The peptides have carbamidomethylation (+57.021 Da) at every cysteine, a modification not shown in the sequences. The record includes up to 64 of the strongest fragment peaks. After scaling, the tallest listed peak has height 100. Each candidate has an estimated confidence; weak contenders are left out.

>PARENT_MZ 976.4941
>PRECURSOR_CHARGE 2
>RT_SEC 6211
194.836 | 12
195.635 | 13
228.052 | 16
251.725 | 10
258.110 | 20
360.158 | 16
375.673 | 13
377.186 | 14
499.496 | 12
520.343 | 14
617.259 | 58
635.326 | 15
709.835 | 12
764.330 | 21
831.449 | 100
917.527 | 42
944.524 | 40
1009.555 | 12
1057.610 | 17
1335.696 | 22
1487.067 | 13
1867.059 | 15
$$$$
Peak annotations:
y6 635.326
y8 +PV 831.449
y9 +L 944.524
y10 +I 1057.610
b3 +(+27.99)-LAM(+15.99) 360.158
b5 +QE 617.259
b6 +F 764.330
int(QE) 258.110
Putative peptide: (+27.99)-LAM(+15.99)QEFMILPVGAANFR (confidence 40%)
Precursor neutral mass: 1950.974 Da

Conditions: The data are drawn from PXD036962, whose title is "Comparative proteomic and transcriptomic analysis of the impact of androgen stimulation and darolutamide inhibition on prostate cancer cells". The analysed material came from Homo sapiens. Sample details: strain: VCaP; material: prostate cancer cell line. The sample was digested using trypsin. The measurements used Q Exactive Plus as the mass spectrometer and HCD for fragmentation.